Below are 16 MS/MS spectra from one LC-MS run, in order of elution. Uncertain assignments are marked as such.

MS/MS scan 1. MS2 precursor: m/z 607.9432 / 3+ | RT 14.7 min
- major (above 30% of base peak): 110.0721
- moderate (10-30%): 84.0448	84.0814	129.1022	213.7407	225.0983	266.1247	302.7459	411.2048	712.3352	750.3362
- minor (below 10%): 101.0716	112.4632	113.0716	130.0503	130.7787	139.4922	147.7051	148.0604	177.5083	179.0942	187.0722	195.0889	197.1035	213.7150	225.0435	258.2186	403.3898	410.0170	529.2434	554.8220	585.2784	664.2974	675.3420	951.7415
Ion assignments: nothing assigned
Suggested sequence: none found
Observed mass: 1820.808 Da

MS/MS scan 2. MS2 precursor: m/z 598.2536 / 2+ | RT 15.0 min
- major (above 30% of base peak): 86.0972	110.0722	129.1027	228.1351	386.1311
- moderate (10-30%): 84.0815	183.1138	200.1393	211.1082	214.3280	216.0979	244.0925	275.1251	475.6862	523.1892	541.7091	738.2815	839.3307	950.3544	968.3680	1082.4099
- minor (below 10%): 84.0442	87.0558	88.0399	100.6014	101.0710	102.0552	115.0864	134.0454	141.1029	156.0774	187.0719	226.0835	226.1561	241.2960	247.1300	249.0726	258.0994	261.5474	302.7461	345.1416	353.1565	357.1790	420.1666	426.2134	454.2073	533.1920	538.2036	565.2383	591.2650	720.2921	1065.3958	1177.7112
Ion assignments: 84.04 Imm-E-H2O, 86.10 Imm-L/I, 87.06 Imm-N, 88.04 Imm-D, 101.07 Imm-Q, 102.06 Imm-E, 110.07 Imm-H, 134.05 y1, 200.14 a2, 211.11 b2-NH3, 216.10 internal-SQ, 226.08 internal-NE-H2O, 228.14 b2, 244.09 internal-NE, 247.13 internal-HH-CO, 249.07 y2, 275.13 internal-HH, 345.14 internal-NET, 353.16 internal-SQH, 357.18 b3, 386.13 y3, 420.17 y7^2, 454.21 internal-TSQH, 475.69 y8-H2O^2, 523.19 y4, 533.19 y9-NH3^2, 541.71 y9^2, 738.28 y6, 839.33 y7, 950.35 y8-H2O, 968.37 y8, 1065.40 y9-NH3, 1082.41 y9
Suggested sequence: INETSQHHDD
Confidence: 99%
Alternatives: none in contention
Mods: none; Share of listed intensity explained: 75%; Protein match: Vimentin (VIM, P08670); Residues: 455-464; Observed mass: 1194.493 Da; Order taken from the database: S5-Q6

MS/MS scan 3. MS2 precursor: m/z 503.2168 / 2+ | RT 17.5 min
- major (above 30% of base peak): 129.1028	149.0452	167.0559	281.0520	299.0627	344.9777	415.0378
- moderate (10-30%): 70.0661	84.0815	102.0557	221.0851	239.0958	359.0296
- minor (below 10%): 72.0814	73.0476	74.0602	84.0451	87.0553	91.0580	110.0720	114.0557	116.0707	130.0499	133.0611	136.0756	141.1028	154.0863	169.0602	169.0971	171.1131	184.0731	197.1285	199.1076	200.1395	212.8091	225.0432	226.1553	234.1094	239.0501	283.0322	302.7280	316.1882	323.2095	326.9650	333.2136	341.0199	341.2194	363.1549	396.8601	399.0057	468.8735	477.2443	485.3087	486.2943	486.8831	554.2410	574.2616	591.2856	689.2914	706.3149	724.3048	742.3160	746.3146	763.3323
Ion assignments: 74.06 Imm-T, 84.05 Imm-E-H2O, 87.06 Imm-N, 102.06 Imm-E, 114.06 b1, 133.06 y1, 234.11 y2, 477.24 y4, 574.26 y5-NH3, 591.29 y5, 689.29 y6-NH3, 706.31 y6, 746.31 y7-NH3, 763.33 y7
Suggested sequence: (ac)-AEGDNRSTN
Confidence: 90%
Alternatives: none in contention
Mods: acetylation on the N-terminus; Share of listed intensity explained: 10%; Protein match: ADP-ribosylation factor-like protein 6-interacting protein 1 (ARL6IP1, Q15041); Residues: 2-10; Observed mass: 1004.419 Da; Order taken from the database: R6-S7

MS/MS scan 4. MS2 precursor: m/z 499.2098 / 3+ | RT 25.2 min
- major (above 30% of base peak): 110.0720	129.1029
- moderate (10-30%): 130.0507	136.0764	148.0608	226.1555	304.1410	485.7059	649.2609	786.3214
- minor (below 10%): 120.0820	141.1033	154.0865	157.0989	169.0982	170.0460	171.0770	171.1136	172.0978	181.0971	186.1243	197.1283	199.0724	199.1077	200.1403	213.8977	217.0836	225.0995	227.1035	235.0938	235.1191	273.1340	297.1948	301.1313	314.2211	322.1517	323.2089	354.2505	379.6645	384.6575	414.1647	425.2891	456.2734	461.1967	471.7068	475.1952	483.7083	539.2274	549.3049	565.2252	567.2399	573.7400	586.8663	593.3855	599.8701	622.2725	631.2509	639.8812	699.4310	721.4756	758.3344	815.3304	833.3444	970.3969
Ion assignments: 110.07 Imm-H, 130.05 y1-H2O, 136.08 Imm-Y, 148.06 y1, 157.10 a2, 217.08 y2-H2O, 235.09 y2, 304.14 b3-H2O, 322.15 b3, 475.20 internal-SSYH, 485.71 b9^2, 567.24 b10^2, 815.33 b8-H2O, 833.34 b8, 970.40 b9
Suggested sequence: SPHSSSSYHYQSE
Confidence: 95%
Alternatives: none in contention
Mods: none; Share of listed intensity explained: 35%; Protein match: Filaggrin (FLG, P20930); Residues: 3949-3961; Observed mass: 1494.608 Da; Order taken from the database: S1-H3, S4-Y8

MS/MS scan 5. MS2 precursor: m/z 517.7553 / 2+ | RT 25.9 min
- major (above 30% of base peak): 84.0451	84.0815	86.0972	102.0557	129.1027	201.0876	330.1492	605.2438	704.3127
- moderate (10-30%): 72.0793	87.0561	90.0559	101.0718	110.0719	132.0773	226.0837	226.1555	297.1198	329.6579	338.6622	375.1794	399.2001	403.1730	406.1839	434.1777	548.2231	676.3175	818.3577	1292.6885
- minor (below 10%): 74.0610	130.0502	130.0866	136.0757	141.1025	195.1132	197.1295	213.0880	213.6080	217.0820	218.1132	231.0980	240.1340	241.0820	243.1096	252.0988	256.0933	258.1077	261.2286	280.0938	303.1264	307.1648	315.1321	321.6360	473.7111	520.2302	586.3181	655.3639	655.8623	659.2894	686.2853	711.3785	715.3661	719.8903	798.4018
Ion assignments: 74.06 Imm-T, 84.05 Imm-E-H2O, 84.08 Imm-K-NH3, 86.10 Imm-L/I, 90.06 y1, 101.07 Imm-Q, 102.06 Imm-E, 201.09 y2-H2O, 586.32 b5, 715.37 b6, 798.40 b7-H2O
Suggested sequence: KLSEQETEA
Confidence: 70%
Alternatives: none in contention
Observed mass: 1033.496 Da

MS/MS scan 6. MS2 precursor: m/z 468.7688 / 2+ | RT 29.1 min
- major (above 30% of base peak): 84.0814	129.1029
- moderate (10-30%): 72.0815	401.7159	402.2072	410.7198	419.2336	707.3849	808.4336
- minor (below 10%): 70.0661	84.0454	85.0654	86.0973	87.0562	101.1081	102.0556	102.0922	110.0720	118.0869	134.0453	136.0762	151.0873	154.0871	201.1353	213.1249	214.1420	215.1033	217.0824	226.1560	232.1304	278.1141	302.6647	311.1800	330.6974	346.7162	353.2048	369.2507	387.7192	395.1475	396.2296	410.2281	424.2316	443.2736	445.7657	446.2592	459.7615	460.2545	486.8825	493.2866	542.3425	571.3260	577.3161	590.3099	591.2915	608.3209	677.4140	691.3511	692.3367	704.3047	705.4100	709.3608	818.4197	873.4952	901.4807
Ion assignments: 72.08 Imm-V, 84.08 Imm-K-NH3, 87.06 Imm-N, 101.11 a1, 118.09 y1, 136.08 Imm-Y, 213.12 b2-NH3, 215.10 y2-NH3, 232.13 y2, 353.20 b6^2, 401.72 b7-NH3^2, 410.23 b7^2, 443.27 b4, 459.76 p-H2O^2, 460.25 p-NH3^2, 542.34 b5, 677.41 a6, 705.41 b6, 707.38 y6, 808.43 y7
Suggested sequence: KTGRVYNV
Confidence: 95%
Alternatives: none in contention
Mods: none; Share of listed intensity explained: 53%; Protein match: Large ribosomal subunit protein eL21 (RPL21, P46778); Residues: 60-67; Observed mass: 935.523 Da; Order taken from the database: G3-R4

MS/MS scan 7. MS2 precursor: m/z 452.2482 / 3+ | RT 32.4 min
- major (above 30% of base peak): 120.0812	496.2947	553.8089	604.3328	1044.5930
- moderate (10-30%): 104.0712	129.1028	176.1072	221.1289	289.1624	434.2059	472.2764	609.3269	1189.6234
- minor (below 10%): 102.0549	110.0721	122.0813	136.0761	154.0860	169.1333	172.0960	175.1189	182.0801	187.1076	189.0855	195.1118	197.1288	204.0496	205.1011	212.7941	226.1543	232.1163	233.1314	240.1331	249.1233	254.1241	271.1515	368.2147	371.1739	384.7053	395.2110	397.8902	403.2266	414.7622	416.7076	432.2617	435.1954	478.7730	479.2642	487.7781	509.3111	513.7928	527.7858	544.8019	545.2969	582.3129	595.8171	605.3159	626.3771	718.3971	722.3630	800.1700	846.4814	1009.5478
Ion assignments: 120.08 Imm-F, 136.08 Imm-Y, 182.08 y1, 221.13 a2, 249.12 b2, 368.21 y5^2, 432.26 y6^2, 487.78 y7-NH3^2, 496.29 y7^2, 544.80 y8-H2O^2, 545.30 y8-NH3^2, 553.81 y8^2, 595.82 y9-NH3^2, 604.33 y9^2, 605.32 y4-NH3, 718.40 y5-NH3, 846.48 y6-NH3, 1189.62 y9-H2O
Suggested sequence: FTDQKIRQRY
Confidence: 98%
Alternatives: none in contention
Mods: none; Share of listed intensity explained: 58%; Protein match: InaD-like protein (PATJ, Q8NI35); Residues: 1221-1230; Observed mass: 1353.723 Da; Order taken from the database: I6-R9

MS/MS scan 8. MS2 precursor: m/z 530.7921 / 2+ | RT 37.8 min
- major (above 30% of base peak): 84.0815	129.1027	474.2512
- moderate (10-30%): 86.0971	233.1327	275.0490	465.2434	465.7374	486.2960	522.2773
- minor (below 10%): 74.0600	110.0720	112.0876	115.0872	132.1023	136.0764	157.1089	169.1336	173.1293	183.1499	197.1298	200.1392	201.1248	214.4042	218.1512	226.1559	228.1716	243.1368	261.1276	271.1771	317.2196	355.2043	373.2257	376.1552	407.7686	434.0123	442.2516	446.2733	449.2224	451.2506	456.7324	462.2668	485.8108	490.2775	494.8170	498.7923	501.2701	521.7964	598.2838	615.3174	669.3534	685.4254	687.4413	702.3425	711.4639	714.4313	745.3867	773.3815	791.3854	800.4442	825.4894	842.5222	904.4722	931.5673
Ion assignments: nothing assigned
Suggested sequence: none found
Observed mass: 1059.570 Da

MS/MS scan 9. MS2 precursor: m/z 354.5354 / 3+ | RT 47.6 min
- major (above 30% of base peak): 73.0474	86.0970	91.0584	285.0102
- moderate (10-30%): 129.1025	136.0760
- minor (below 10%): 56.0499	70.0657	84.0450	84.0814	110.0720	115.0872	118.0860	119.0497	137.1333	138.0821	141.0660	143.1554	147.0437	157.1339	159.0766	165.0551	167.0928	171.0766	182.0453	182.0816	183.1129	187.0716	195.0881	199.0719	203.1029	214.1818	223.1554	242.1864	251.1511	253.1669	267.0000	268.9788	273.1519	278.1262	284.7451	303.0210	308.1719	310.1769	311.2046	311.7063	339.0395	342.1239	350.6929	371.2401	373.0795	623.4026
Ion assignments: nothing assigned
Suggested sequence: unidentified
Observed mass: 1060.584 Da

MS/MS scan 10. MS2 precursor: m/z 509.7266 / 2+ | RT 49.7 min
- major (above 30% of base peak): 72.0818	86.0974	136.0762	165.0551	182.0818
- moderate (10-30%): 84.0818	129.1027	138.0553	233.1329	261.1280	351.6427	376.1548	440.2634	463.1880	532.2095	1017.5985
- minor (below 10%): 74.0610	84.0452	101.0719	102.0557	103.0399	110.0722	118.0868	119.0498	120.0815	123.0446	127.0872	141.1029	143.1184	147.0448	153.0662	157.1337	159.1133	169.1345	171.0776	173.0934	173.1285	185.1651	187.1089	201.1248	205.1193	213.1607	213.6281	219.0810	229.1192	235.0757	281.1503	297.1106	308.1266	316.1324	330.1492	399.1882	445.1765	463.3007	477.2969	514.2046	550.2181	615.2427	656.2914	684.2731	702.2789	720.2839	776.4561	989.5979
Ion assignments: 72.08 Imm-V, 74.06 Imm-T, 86.10 Imm-L/I, 136.08 Imm-Y, 159.11 internal-SV-CO, 182.08 y1, 187.11 internal-SV, 201.12 internal-ID-CO, 229.12 internal-ID, 233.13 a2, 261.13 b2, 281.15 y2, 376.15 b3, 399.19 b4-CH4SO, 445.18 b4-H2O, 463.19 b4, 532.21 b5-H2O, 550.22 b5, 720.28 b7-H2O
Suggested sequence: M(ox)IDSSTSVY
Confidence: 95%
Alternatives: none in contention
Mods: oxidation on M1; Share of listed intensity explained: 53%; Protein match: DNA-binding protein RFX7 (RFX7, Q2KHR2); Residues: 1301-1309; Observed mass: 1017.439 Da; Order taken from the database: M1-I2, T6-S7

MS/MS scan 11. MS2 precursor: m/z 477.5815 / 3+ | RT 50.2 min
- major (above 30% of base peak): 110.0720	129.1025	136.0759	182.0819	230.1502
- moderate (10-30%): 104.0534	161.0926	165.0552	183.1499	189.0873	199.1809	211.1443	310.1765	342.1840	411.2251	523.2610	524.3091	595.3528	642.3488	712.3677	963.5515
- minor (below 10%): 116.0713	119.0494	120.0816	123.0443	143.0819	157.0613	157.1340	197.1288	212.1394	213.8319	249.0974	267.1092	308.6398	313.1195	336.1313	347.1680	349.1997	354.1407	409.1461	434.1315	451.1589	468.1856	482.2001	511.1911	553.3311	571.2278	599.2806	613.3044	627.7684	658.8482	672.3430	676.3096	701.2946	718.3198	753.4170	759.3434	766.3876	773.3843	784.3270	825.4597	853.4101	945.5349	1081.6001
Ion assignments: 110.07 Imm-H, 136.08 Imm-Y, 182.08 y1, 310.18 y2, 336.13 internal-SEH-H2O, 354.14 internal-SEH, 411.23 y3, 451.16 b4-NH3, 468.19 b4, 524.31 y4, 595.35 y5, 658.85 y12^2, 718.32 b7-NH3, 753.42 y7, 945.53 y9-H2O, 963.55 y9
Suggested sequence: NSEHPLGTAITKY
Confidence: 99%
Alternatives: none in contention
Mods: none; Share of listed intensity explained: 35%; Protein match: Copper-transporting ATPase 1 (ATP7A, Q04656); Residues: 1083-1095; Observed mass: 1429.723 Da; Order taken from the database: S2-H4, P5-L6, G7-T8
Probable co-eluting peptide: TSDKPLMY (2+), giving 189.09 b2, 523.26 y4, 642.35 b6, 766.39 y6, 773.38 b7, 853.41 y7

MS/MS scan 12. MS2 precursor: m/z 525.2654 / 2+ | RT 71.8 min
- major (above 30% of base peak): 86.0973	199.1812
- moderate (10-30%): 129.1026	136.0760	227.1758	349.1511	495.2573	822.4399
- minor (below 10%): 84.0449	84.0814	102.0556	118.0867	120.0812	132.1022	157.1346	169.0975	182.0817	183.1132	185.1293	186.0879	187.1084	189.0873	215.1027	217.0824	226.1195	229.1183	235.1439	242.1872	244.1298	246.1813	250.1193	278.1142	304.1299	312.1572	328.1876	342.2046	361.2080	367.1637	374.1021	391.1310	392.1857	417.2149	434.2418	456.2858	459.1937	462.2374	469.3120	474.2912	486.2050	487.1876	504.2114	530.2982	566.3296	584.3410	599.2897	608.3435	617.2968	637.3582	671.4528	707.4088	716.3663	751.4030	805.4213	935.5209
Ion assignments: nothing assigned
Suggested sequence: none found
Observed mass: 1048.516 Da

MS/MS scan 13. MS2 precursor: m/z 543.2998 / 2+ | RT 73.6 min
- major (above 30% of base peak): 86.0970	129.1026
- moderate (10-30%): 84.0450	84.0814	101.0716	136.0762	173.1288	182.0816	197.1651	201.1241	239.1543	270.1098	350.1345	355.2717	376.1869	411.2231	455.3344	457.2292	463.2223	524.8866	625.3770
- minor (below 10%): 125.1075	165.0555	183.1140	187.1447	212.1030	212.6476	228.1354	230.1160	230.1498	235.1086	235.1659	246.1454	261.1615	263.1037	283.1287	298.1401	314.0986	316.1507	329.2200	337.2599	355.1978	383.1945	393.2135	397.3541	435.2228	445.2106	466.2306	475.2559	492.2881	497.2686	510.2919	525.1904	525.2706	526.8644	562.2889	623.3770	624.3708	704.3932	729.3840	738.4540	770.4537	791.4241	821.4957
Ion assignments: 84.08 Imm-K-NH3, 86.10 Imm-L/I, 136.08 Imm-Y, 173.13 a2, 182.08 y1, 183.11 b2-H2O, 201.12 b2, 283.13 y2, 298.14 b3-H2O, 316.15 b3, 329.22 internal-VKT, 350.13 internal-SDF, 376.19 internal-DFL, 393.21 y3-H2O, 411.22 y3, 435.22 a4, 445.21 b4-H2O, 463.22 b4, 475.26 internal-DFLV, 492.29 y4-H2O, 510.29 y4, 623.38 y5, 770.45 y6
Suggested sequence: LSDFLVKTY
Confidence: 80%
Alternatives: ISDFLVKTY 15%
Observed mass: 1084.585 Da

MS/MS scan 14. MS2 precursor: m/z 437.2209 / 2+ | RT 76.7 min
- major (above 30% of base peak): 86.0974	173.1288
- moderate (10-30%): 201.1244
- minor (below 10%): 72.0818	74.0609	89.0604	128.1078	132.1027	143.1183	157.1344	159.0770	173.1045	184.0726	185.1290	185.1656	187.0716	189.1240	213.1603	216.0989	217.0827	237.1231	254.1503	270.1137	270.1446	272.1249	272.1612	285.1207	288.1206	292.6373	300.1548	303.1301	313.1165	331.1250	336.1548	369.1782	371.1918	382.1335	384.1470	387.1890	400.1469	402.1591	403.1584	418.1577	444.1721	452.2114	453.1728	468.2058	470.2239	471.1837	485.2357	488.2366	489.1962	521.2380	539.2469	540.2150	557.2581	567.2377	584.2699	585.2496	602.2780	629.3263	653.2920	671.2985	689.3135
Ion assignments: nothing assigned
Suggested sequence: not identified
Observed mass: 872.427 Da

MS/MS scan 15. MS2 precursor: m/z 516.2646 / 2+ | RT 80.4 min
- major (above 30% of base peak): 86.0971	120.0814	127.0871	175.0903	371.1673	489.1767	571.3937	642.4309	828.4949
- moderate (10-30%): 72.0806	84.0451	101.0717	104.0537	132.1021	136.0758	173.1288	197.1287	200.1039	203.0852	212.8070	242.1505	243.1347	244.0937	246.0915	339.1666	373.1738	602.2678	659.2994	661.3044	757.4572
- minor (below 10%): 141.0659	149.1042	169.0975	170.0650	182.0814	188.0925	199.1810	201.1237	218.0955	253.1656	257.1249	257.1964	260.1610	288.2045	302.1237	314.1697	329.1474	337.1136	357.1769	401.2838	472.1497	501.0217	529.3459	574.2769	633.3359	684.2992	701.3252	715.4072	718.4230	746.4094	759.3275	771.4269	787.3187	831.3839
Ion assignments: 72.08 Imm-V, 84.05 Imm-E-H2O, 86.10 Imm-L/I, 101.07 Imm-Q, 104.05 Imm-M, 132.10 y1, 218.10 a2, 242.15 y2-H2O, 243.13 y2-NH3, 246.09 b2, 260.16 y2, 314.17 y3-NH3, 339.17 internal-NEI-H2O, 357.18 internal-NEI, 472.15 b4-NH3, 489.18 b4, 684.30 b6-NH3, 701.33 b6
Suggested sequence: NMNEIVAQI
Confidence: 98%
Alternatives: none in contention
Mods: none; Share of listed intensity explained: 31%; Protein match: AP-3 complex subunit sigma-2 (AP3S2, P59780); Residues: 133-141; Observed mass: 1030.515 Da; Order taken from the database: N1-M2, N3-E4, I5-V6

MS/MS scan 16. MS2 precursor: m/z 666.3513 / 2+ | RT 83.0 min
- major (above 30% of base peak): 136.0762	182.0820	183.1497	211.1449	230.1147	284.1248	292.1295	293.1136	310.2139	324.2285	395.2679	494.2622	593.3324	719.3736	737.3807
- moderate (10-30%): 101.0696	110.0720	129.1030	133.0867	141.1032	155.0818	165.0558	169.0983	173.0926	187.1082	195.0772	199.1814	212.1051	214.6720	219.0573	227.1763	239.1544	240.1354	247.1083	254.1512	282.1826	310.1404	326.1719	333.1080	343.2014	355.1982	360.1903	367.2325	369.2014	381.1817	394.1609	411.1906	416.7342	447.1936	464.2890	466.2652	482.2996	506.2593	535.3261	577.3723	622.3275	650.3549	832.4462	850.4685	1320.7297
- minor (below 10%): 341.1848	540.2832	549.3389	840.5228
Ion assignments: 136.08 Imm-Y, 141.10 a2, 169.10 b2, 182.08 y1, 284.12 b3, 292.13 y2-H2O, 293.11 y2-NH3, 310.14 y2, 310.21 internal-PLV, 326.17 internal-DPL, 367.23 internal-PLVG, 381.18 b4, 394.16 y3-NH3, 411.19 y3, 466.27 a5, 494.26 b5, 593.33 b6, 650.35 b7, 719.37 b8-H2O, 737.38 b8, 850.47 b9
Suggested sequence: PADPLVGSIATQY
Confidence: 99%
Alternatives: none in contention
Mods: none; Share of listed intensity explained: 47%; Observed mass: 1330.688 Da; Order taken from the database: P1-A2

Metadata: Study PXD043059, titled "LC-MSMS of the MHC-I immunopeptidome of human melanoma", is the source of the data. Sampled organism(s): Homo sapiens. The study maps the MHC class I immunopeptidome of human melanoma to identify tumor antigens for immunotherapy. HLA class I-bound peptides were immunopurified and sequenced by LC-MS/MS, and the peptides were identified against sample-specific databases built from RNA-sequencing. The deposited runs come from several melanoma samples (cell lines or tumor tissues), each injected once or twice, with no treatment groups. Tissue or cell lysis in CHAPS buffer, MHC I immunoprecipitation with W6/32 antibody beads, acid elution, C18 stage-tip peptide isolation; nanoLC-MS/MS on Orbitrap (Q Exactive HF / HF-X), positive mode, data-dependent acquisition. Sample details: extract: MHC class I immunoprecipitated peptides. No protease was used to prepare these peptides.